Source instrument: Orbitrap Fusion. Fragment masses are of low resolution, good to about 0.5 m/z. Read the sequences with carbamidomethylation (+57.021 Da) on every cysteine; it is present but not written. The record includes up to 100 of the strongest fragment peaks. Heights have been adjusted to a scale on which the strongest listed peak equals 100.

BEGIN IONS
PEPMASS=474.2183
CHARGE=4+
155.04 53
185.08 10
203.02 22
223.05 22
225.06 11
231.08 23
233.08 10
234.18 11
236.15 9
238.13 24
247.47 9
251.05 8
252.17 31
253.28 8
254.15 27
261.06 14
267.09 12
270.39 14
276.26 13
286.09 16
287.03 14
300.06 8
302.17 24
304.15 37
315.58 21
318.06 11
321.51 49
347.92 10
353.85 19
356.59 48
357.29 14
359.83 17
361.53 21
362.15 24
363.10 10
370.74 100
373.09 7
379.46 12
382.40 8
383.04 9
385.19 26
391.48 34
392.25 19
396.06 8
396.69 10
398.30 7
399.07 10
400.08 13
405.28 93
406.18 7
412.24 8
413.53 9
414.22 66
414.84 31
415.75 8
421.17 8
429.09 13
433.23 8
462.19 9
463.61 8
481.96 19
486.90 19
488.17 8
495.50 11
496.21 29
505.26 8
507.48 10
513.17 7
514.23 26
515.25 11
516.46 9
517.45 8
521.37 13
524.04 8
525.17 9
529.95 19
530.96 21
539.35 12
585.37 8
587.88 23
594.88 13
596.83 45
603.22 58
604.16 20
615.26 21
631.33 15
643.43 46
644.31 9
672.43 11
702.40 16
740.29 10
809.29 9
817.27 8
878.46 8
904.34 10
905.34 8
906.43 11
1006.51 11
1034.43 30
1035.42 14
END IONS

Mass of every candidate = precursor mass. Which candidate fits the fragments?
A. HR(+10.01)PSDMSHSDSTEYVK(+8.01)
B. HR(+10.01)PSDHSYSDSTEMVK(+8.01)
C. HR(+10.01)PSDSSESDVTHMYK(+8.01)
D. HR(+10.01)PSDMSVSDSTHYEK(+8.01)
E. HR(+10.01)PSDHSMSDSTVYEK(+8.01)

Answer: B

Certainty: confident
Peak labels: y1 (155.04) | y2 (254.15) | y3 (385.19) | y4 (514.23) | y5 (615.26) | y6 (702.40) | y7 (817.27) | y8 (904.34) | b2 (304.15) | b4 (488.17) | b5 (603.22) | b5++ (302.17) | b6 (740.29) | b6++ (370.74) | b7++ (414.22) | b9++ (539.35) | b10++ (596.83) | b10+++ (398.30) | y2-H2O (236.15) | b2-H2O (286.09) | b7-H2O (809.29) | a3 (373.09) | y4-H2O or b8++ (496.21) | y4 M+1 (515.25) | b5 M+1 (604.16)